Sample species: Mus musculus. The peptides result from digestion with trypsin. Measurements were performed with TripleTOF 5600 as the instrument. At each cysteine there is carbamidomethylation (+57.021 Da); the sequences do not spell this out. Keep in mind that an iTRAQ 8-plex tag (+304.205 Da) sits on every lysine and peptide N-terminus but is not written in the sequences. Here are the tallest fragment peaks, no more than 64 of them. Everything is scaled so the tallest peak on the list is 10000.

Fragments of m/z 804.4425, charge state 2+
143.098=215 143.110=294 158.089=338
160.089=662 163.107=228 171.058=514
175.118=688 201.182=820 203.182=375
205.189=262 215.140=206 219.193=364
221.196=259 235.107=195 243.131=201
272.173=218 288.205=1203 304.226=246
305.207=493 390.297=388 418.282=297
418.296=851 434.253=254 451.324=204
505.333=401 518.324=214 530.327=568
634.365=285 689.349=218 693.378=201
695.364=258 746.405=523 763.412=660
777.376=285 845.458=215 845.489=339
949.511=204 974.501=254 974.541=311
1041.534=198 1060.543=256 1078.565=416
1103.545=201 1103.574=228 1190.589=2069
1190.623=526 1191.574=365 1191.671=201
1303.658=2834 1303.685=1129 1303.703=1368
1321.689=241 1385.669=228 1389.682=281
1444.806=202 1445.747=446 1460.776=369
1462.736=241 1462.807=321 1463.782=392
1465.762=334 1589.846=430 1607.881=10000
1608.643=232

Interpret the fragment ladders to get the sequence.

At charge 2+, a precursor m/z of 804.4425 gives a neutral mass of 1606.870 Da.

y series, read from the C-terminus, beginning at water plus a proton (19.018):
y1 175.118: +156.100 = R
y2 288.205: +113.087 = L/I
y4 530.327: +242.122 = maybe E + L/I; order not shown
y6 746.405: +216.078 = maybe D + T, or E + S; order not shown
y7 845.458: +99.053 = V
y8 974.501: +129.043 = E
y9 1103.545: +129.044 = E
y10 1190.589: +87.044 = S
End of the y ladder to MH+: 417.29 = L/I with the terminal +304.21

From the N-terminus, the b series, with one proton (1.007) as its origin:
b1 418.296: +417.289 = L/I with the terminal +304.21
b2 505.333: +87.037 = S
b3 634.365: +129.032 = E
b4 763.412: +129.047 = E
b? 949.511: +186.099 = maybe W, or S + V; order not shown
b? 1078.565: +129.054 = E

b 949.511 plus y 746.405 differs from the neutral mass plus two protons by 87.03 = S

Combined: LSEEVSE[242.122 Da]LR. These steps give only the mass of each gap. Each L may be isoleucine.

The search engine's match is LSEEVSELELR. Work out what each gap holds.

242.122 = LE (calculated 242.127)
Whole peptide: calculated 1606.872 Da, measured 1606.870.

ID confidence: almost certain
Labelled peaks:
- y1, 175.118
- y2, 288.205
- a1, 390.297
- b1, 418.296
- b2, 505.333
- y4, 530.327
- b3, 634.365
- y6, 746.405
- b4, 763.412
- y7, 845.458
- b6, 949.511
- y8, 974.501
- b7-H2O, 1060.543
- b7, 1078.565
- y9, 1103.545
- y10, 1190.589
- precursor, 1607.881